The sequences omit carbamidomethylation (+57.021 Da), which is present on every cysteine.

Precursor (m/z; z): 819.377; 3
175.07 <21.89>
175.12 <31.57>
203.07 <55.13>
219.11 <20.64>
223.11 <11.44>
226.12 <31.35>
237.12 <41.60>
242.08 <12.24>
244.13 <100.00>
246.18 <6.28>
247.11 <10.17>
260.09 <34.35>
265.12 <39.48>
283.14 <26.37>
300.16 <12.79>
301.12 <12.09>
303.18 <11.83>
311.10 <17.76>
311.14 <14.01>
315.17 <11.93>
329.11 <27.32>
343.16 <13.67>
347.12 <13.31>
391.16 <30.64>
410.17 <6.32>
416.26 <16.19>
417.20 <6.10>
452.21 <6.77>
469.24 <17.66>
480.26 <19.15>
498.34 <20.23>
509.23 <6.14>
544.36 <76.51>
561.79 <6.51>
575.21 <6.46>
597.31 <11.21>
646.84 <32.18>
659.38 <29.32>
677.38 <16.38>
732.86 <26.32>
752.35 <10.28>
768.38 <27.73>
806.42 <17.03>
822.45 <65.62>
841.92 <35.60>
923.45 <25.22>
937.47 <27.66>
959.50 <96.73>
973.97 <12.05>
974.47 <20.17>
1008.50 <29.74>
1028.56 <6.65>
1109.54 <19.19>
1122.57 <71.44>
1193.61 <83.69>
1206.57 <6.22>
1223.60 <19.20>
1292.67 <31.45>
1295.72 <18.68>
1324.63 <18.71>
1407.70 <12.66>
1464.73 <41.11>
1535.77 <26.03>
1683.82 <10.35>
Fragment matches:
a2 175.07
y1 175.12
b2 203.07
internal FA 219.11
internal YT-CO 237.12
b3-H2O 242.08
internal DK 244.13
internal YT-H2O 247.11
b3 260.09
internal YT 265.12
internal YF-CO 283.14
y2 303.18
internal YF 311.14
b4-H2O 329.11
internal AGDV 343.16
b4 347.12
internal FAGD 391.16
y3 416.26
y7++ 480.26
y4 544.36
y8++ 561.79
y9++ 597.31
y10++ 646.84
y5 659.38
y12++ 732.86
y13++ 768.38
y6 822.45
y14++ 841.92
y15++ 923.45
y7 959.50
y16++ 973.97
y16++ M+1 974.47
y8 1122.57
y9 1193.61
y10 1292.67
y11 1407.70
y12 1464.73
y13 1535.77
Candidate: SDGSYTYFAGDVAYHYDKLQR, 0.99
PTMs: none
Monoisotopic mass: 2455.1081 Da
Share of listed intensity explained: 77%
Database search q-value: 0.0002
Protein: Arginine--tRNA ligase (argS, A0A1I7NEG5)
Neutral mass: 2455.109 Da
Order taken from the database: S1-D2

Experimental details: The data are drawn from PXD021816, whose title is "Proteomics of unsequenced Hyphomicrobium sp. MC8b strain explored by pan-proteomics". The sample under study is from Hyphomicrobium sp. MC8b. The proteins had been digested by trypsin. Which instrument? Q Exactive HF.